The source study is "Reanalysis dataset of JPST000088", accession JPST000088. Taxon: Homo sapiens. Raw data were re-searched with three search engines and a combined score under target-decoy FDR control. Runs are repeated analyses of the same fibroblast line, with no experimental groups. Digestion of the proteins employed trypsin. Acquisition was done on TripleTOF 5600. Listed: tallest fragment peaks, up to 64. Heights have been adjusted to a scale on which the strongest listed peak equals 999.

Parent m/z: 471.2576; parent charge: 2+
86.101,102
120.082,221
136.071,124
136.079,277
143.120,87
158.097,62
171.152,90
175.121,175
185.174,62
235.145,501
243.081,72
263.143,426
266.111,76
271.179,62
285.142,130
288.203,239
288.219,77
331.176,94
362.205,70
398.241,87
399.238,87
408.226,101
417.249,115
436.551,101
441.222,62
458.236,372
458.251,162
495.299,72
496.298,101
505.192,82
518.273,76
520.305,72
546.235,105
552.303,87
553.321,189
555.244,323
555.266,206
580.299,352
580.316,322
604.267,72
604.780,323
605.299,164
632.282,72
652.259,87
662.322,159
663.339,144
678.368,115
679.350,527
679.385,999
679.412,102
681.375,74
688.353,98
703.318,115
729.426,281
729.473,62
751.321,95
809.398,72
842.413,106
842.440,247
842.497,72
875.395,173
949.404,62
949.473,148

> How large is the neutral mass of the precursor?
From (m/z − 1.00728) × 2 we get 940.501 Da.

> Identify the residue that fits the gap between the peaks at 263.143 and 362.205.
Taking the difference yields 99.062, in agreement with valine (V), residue mass 99.068.

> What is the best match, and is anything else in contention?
{"VYVYELR": "secure, 99%"}

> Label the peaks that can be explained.
136.079 → Y immonium
158.097 → y1-NH3+
175.121 → y1+
235.145 → a2+
263.143 → b2+
271.179 → y2-NH3+
288.203 → y2+
362.205 → b3+
399.238 → y3-H2O+
417.249 → y3+
580.316 → y4+
679.385 → y5+
842.440 → y6+